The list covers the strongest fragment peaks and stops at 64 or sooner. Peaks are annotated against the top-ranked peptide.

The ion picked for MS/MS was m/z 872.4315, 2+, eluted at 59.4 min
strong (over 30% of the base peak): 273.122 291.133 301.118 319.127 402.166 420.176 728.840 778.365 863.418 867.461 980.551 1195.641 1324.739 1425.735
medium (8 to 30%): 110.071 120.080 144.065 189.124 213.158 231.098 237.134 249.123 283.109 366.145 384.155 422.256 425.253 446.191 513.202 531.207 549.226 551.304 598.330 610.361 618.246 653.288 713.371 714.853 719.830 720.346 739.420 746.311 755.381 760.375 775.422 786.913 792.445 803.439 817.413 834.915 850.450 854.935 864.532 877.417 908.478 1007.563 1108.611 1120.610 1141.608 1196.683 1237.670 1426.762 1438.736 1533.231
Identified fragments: a2 = 291.133; b2 = 319.127; y11 = 1195.641; y13 = 1425.735; y9 = 980.551; b3-H2O = 402.166; b2-H2O = 301.118; b3 = 420.176; b12^2+ = 728.840; y8 = 867.461; parent-H2O^2+ = 863.418; b13^2+ = 778.365; y10 = 1108.611; y6 = 610.361; y4 = 425.253; immonium H = 110.071; b4-H2O = 531.207; a1 = 144.065; b12-H2O^2+ = 719.830; y13^2+ = 713.371; int. FT = 249.123; b14^2+ = 834.915; int. TE = 231.098; immonium F = 120.080; y14^2+ = 786.913; b4 = 549.226; b5-H2O = 618.246; b6-H2O = 746.311; y8-NH3 = 850.450; y7 = 739.420; int. TESQ = 446.191; int. HV = 237.134; y2 = 189.124; int. VI = 213.158; y11^2+ = 598.330
Putative IDs:
1. [Acetyl]-EFTESQLQEGKHVIG (confident)
Modified residues: acetylation on the N-terminus | Mass error: +0.5 ppm | Matched intensity: 73% | Source protein: Transgelin (TAGLN, Q01995) | Taxon: Homo sapiens | Measured neutral mass: 1742.848 Da | Stretches of unproven order: G10-K11

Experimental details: Taxonomy: Homo sapiens. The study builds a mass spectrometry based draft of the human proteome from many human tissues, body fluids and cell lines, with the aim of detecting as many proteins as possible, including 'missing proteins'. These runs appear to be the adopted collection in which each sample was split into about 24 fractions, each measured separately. Fragmentation: HCD.